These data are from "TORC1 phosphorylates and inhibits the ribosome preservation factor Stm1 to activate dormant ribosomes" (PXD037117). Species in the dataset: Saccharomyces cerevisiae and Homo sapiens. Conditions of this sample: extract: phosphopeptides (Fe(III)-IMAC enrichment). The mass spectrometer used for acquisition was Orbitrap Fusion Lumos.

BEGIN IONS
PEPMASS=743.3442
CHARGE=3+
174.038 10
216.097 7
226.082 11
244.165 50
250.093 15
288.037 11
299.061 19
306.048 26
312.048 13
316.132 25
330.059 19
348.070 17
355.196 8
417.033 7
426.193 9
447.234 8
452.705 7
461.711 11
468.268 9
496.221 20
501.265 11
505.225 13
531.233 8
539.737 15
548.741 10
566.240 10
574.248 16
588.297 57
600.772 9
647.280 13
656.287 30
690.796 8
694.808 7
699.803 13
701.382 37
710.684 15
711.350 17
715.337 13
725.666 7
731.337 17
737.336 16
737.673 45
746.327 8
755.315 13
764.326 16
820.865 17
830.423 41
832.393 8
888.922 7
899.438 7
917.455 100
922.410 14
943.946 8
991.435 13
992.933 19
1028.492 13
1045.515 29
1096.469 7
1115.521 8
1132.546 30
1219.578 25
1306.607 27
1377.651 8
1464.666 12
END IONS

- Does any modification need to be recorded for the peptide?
  Yes (phosphorylation on S3).

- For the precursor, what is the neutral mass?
  That works out to 2227.011 Da: (m/z − 1.00728) × 3.

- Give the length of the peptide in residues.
  Length: 20 residues.

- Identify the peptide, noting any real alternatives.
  {"KRS(+79.97)NPTSASSSQSELSEQPK": "fairly high"}

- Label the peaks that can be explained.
  244.165 → y2 +PK
501.265 → y4 +EQ
588.297 → y5 +S
701.382 → y6 +L
830.423 → y7 +E
917.455 → y8 +S
1045.515 → y9 +Q
1132.546 → y10 +S
1219.578 → y11 +S
1306.607 → y12 +S
1377.651 → y13 +A
1464.666 → y14 +S
888.922 → y17²⁺ +NPT
566.240 → b4
426.193 → b7²⁺ +PTS
922.410 → b8 +A
461.711 → b8²⁺
505.225 → b9²⁺ +S
1096.469 → b10 +S
548.741 → b10²⁺
656.287 → b12²⁺ +SQ
699.803 → b13²⁺ +S
820.865 → b15²⁺ +EL
992.933 → b18²⁺ +SEQ
355.196 → y3-NH3
899.438 → y8-H2O
1028.492 → y9-NH3
1115.521 → y10-NH3
468.268 → b4-H3PO4
746.327 → b6-H2O
452.705 → b8-H2O²⁺
991.435 → b9-H2O
496.221 → b9-H2O²⁺
539.737 → b10-H2O²⁺
647.280 → b12-H2O²⁺
690.796 → b13-H2O²⁺
715.337 → b14-H3PO4²⁺
755.315 → b14-H2O²⁺
943.946 → b18-H3PO4²⁺
710.684 → p-H3PO4³⁺
737.336 → p-H2O³⁺
737.673 → p-NH3³⁺
216.097 → internal SQ
531.233 → internal PTSASS